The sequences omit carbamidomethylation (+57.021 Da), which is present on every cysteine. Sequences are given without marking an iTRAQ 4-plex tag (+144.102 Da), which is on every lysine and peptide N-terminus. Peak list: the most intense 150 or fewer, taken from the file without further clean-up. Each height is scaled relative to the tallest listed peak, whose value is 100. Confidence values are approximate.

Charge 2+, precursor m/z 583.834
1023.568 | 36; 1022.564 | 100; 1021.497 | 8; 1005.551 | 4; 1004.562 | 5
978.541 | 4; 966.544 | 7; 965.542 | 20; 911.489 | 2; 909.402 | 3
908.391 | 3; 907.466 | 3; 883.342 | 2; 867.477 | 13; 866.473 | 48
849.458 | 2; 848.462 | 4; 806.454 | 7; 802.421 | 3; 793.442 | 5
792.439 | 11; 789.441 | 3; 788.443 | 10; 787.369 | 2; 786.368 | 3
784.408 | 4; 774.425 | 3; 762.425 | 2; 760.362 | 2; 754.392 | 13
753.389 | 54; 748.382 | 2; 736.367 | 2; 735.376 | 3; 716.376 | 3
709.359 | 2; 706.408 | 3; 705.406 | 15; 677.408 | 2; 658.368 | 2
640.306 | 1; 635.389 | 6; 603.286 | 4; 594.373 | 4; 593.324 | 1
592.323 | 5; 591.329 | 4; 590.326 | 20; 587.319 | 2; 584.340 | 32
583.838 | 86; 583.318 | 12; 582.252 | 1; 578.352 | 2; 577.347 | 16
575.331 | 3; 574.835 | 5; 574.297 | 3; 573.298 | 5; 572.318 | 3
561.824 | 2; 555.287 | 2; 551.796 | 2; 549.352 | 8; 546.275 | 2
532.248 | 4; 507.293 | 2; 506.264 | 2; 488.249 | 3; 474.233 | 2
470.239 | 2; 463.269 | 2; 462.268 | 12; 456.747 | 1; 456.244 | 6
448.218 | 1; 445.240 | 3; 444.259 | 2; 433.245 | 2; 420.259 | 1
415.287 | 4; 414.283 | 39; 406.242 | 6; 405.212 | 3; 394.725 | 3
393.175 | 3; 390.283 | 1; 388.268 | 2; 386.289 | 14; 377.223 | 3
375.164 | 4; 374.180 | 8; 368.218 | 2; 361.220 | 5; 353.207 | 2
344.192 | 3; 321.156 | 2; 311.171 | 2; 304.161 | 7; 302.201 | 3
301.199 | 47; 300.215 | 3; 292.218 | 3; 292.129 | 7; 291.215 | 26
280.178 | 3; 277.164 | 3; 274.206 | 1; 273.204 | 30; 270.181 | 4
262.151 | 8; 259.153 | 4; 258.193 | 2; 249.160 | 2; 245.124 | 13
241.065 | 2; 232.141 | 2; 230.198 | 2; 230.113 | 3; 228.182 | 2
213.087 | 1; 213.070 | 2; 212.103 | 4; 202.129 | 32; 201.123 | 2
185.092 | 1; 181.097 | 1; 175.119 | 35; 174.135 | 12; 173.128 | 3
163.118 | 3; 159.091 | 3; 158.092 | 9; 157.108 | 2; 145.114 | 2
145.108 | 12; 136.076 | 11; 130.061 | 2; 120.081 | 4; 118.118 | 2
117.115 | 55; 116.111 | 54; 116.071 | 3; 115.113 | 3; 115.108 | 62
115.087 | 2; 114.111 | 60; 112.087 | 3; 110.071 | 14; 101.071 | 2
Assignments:
m/z 175.119: y1 +R
m/z 262.151: y2 +S
m/z 361.220: y3 +V
m/z 462.268: y4 +T
m/z 590.326: y5 +Q
m/z 753.389: y6 +Y
m/z 866.473: y7 +L
m/z 965.542: y8 +V
m/z 202.129: b1 +G
m/z 301.199: b2 +V
m/z 414.283: b3 +L
m/z 577.347: b4 +Y
m/z 705.406: b5 +Q
m/z 806.454: b6 +T
m/z 157.108: y1-H2O
m/z 158.092: y1-NH3
m/z 245.124: y2-NH3
m/z 344.192: y3-NH3
m/z 444.259: y4-H2O
m/z 445.240: y4-NH3
m/z 572.318: y5-H2O
m/z 573.298: y5-NH3
m/z 735.376: y6-H2O
m/z 736.367: y6-NH3
m/z 848.462: y7-H2O
m/z 788.443: b6-H2O
m/z 174.135: a1
m/z 273.204: a2
m/z 386.289: a3
m/z 549.352: a4
m/z 677.408: a5
m/z 574.835: p-H2O 2+
m/z 583.838: p 2+
m/z 173.128: internal TV-CO
m/z 201.123: internal TV
m/z 212.103: internal QT-H2O
m/z 230.113: internal QT
m/z 292.129: internal YQ
m/z 375.164: internal YQT-H2O
m/z 393.175: internal YQT
m/z 405.212: internal LYQ
m/z 506.264: internal LYQT
m/z 101.071: imm. Q
m/z 112.087: imm. R-NH3
m/z 136.076: imm. Y
m/z 145.108: cleaved tag
m/z 114.111: tag reporter
m/z 115.108: tag reporter
m/z 115.113: tag reporter
m/z 116.111: tag reporter
m/z 117.115: tag reporter
m/z 118.118: tag reporter M+1
m/z 274.206: a2 M+1
m/z 302.201: b2 M+1
m/z 415.287: b3 M+1
m/z 463.269: y4 M+1
m/z 574.297: y5-NH3 M+1
m/z 578.352: b4 M+1
m/z 584.340: p 2+ M+1
m/z 591.329: y5 M+1
m/z 706.408: b5 M+1
m/z 754.392: y6 M+1
m/z 789.441: b6-H2O M+1
m/z 849.458: y7-H2O M+1
m/z 867.477: y7 M+1
m/z 966.544: y8 M+1
Potential peptides:
1) GVLYQTVSR - 99%
Modifications: only the fixed ones | Cleavages seen: 8 of 8 | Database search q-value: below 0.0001 | Protein match: Collagen alpha-1(VI) chain (Col6a1, Q04857) | Precursor neutral mass: 1165.653 Da

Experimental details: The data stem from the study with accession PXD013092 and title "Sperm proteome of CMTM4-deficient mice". Organism of origin: Mus musculus. Experimental condition: material: sperm; itraq mix: Cmtm4 knockout and wild type. Peptides were produced with trypsin as the protease. The measurements were made on Q Exactive.